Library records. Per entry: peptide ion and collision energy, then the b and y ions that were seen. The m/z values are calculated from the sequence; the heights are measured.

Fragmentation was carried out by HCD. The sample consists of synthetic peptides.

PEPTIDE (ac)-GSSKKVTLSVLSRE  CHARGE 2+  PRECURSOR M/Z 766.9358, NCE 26
187.071 2 b2
274.103 8 b3
304.162 4 y2
391.194 9 y3
402.198 8 b4
504.278 13 y4
530.293 44 b5
566.340 16 y10 2+
603.346 12 y5
629.362 48 b6
630.388 23 y11 2+
673.904 8 y12 2+
690.378 37 y6
693.409 25 b13 2+
717.420 6 y13 2+
730.409 11 b7
803.462 23 y7
843.493 13 b8
904.510 97 y8
930.525 4 b9
1003.578 100 y9
1029.594 6 b10
1131.673 66 y10
1142.678 4 b11
1259.768 4 y11

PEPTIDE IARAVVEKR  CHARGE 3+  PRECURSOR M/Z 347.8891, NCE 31
175.119 20 y1
206.637 2 b4 2+
256.171 1 b5 2+
266.166 3 y4 2+
303.214 30 y2
341.230 4 b3
412.267 7 b4
429.269 5 y7 2+
432.257 25 y3
464.788 100 y8 2+
511.335 21 b5
531.325 13 y4
610.404 3 b6
630.393 2 y5
701.430 3 y6

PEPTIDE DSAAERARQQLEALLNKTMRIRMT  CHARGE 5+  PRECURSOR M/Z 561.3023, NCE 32
120.066 2 y1
203.066 13 b2
274.103 1 b3
371.851 3 b10 3+
384.211 4 y9 3+
404.220 2 y6 2+
409.546 1 b11 3+
421.906 10 y10 3+
429.215 1 b8 2+
452.560 4 b12 3+
454.744 10 y7 2+
459.600 8 y11 3+
483.279 7 y12 3+
518.791 18 y8 2+
520.291 4 y4
526.294 2 y13 3+
557.273 26 b10 2+
575.813 100 y9 2+
613.815 16 b11 2+
632.355 86 y10 2+
678.337 47 b12 2+
688.897 21 y11 2+
701.394 1 y17 3+
713.855 68 b13 2+
724.415 28 y12 2+
770.397 40 b14 2+
788.937 9 y13 2+
826.939 5 b15 2+
883.961 1 b16 2+

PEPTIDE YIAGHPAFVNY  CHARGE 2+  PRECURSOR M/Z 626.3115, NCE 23
182.081 41 y1
277.155 39 b2
296.124 61 y2
348.192 4 b3
395.193 5 y3
429.219 5 b8 2+
478.753 7 b9 2+
488.238 2 y9 2+
535.775 33 b10 2+
542.272 16 b5
544.780 3 y10 2+
710.351 18 y6
847.410 1 y7
857.430 29 b8
904.431 10 y8
956.499 100 b9
975.468 70 y9
1070.542 40 b10
1088.552 5 y10

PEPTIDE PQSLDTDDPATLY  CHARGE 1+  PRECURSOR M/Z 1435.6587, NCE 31
182.081 1 y1
226.119 53 b2
313.151 40 b3
396.213 2 y3
426.235 17 b4
541.262 47 b5
564.303 21 y5
642.309 10 b6
679.330 2 y6
757.336 40 b7
872.363 100 b8
969.416 2 b9
1040.453 9 b10
1123.515 11 y10
1141.501 7 b11
1254.585 4 b12